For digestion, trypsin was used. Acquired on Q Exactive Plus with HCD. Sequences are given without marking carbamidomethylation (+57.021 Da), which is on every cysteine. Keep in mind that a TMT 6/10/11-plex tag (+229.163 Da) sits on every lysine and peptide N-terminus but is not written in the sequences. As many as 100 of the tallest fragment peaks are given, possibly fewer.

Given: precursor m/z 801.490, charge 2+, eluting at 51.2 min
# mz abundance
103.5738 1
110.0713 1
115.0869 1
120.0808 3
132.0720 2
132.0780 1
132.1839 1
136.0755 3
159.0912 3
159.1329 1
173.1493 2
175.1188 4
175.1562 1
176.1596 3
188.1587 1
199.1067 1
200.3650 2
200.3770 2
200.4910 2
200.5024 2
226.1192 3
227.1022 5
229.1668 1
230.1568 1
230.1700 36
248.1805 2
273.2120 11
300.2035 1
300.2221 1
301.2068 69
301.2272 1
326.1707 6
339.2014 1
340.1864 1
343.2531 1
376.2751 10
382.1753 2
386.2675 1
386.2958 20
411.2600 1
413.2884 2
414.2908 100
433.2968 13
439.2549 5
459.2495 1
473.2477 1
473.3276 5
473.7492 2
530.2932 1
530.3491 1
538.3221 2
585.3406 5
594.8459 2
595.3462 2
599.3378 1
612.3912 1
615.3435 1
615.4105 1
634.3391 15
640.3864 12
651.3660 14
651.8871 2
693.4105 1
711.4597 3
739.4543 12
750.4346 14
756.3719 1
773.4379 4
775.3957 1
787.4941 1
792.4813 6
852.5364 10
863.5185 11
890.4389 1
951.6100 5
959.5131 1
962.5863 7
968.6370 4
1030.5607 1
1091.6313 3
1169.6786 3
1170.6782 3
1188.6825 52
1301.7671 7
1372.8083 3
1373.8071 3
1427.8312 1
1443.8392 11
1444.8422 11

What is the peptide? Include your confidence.
ALPEVIVW[+31.9898]GK
Posterior probability: 90%
Could also be: none found

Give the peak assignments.
y1 376.2751, y2 433.2968, y3 651.3660, y4 750.4346, y5 863.5185, y6 962.5863, y7 1091.6313, y8 1188.6825, y8^2+ 594.8459, y9 1301.7671, b1 301.2068, b2 414.2908, b4 640.3864, b5 739.4543, b6 852.5364, b7 951.6100, b8 1169.6786, y3-17 634.3391, y8-18 1170.6782, a1 273.2120, a2 386.2958, a4 612.3912, a5 711.4597, p-18^2+ 792.4813, int. PE-28 199.1067, int. PE 227.1022, int. PEV 326.1707, int. LPE 340.1864, int. LPEV 439.2549, int. VIVW[+31.9898] 530.2932, int. PEVIV 538.3221, immonium W 159.0912, cleaved tag 230.1700, y8^2+ 13C 595.3462

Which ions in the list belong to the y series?
y1, y2, y3, y4, y5, y6, y7, y8 and y9.

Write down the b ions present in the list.
b1, b2, b4, b5, b6, b7 and b8.